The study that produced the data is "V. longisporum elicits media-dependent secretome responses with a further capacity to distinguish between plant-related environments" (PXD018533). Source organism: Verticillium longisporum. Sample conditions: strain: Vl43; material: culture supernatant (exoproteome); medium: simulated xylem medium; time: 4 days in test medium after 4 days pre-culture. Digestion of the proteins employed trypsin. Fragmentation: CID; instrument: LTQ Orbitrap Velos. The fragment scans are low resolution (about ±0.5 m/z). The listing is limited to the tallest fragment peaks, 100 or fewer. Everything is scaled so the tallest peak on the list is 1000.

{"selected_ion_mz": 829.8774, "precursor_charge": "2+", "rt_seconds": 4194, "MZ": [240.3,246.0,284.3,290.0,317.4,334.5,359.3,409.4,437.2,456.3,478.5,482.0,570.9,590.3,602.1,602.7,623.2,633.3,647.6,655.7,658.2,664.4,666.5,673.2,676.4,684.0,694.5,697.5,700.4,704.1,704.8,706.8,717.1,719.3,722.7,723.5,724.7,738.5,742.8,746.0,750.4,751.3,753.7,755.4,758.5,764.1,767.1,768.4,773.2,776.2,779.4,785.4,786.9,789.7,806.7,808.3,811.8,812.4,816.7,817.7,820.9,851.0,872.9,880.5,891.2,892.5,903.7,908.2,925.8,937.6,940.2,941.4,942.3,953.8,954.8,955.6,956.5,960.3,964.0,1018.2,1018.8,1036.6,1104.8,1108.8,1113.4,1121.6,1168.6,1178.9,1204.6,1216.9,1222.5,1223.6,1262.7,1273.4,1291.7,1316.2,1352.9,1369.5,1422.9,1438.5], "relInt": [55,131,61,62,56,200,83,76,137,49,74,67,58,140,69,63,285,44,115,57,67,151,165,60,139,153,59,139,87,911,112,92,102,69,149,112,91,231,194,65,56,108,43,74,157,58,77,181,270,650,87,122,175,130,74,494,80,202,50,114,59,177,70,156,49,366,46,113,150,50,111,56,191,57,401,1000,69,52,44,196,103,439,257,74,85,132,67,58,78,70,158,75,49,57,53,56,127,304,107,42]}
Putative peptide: YDPDNVFGQWFSLA
Confidence in the match: high, 99%
Modified residues: none; Precursor error: -0.6 ppm; Cleavages seen: 7 of 13; Protein match: FAD-linked oxidoreductase srdI like protein (BN1708_015308, A0A0G4M435); Residues: 464-477; Taxon: Verticillium longisporum; Residues the ladder does not order: Y1-D4, N5-V6, S12-A14
Ion assignments:
| m/z | ion |
|---|---|
| 290.0 | y3 |
| 437.2 | y4 |
| 623.2 | y5 |
| 704.1 | b6 |
| 751.3 | y6 |
| 808.3 | y7 |
| 820.9 | p-18^2+ |
| 891.2 | b8-17 |
| 908.2 | b8 |
| 955.6 | y8 |
| 956.5 | y8 13C |
| 1036.6 | b9 |
| 1168.6 | y10 |
| 1222.5 | b10 |
| 1223.6 | b10 13C |
| 1369.5 | b11 |
| 1438.5 | b12-18 |